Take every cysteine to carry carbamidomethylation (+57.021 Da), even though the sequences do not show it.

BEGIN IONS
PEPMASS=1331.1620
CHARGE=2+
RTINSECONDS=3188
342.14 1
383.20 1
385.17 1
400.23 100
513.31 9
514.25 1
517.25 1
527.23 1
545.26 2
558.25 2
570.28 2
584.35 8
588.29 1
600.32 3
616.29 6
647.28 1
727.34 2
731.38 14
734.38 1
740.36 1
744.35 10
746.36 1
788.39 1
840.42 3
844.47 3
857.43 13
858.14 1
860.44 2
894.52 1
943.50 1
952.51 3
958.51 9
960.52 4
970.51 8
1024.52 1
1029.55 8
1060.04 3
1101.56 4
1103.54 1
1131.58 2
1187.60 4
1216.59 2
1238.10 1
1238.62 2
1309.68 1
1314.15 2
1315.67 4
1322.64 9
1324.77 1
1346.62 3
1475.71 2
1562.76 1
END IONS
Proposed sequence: SVTDAAAQILMNMQGTANLM[+15.9949]AIPQR, near certain
Calculated monoisotopic mass: 2660.3084 Da; Mass error: +0.4 ppm; Intensity explained: 83%; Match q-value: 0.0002; Source protein: Portal protein (11, Q9B0B0); Measured neutral mass: 2660.309 Da; Residues the ladder does not order: S1-V2, T3-A6, N12-M13, G15-T16, P23-R25
Annotation:
383.20	y3-NH3
385.17	b4-H2O
400.23	y3
513.31	y4
527.23	b6-H2O
545.26	b6
584.35	y5
616.29	b7
731.38	y6
744.35	b8
844.47	y7
857.43	b9
952.51	b10-H2O
958.51	y8
970.51	b10
1029.55	y9
1101.56	b11
1187.60	y11
1238.10	y23++
1238.62	y23++ M+1
1315.67	y12
1322.64	precursor-NH3++
1346.62	b13

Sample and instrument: The sample material stems from Mycobacterium phage Bxb1. Pelleted phage particles lysed in 5% SDS/TEAB, S-trap trypsin digestion, desalting; nanoElute 2 with Aurora C18 column, 60 min gradient, timsTOF Pro 2 DDA-PASEF. The proteins had been digested by trypsin. Mass spectrometer: timsTOF Pro 2.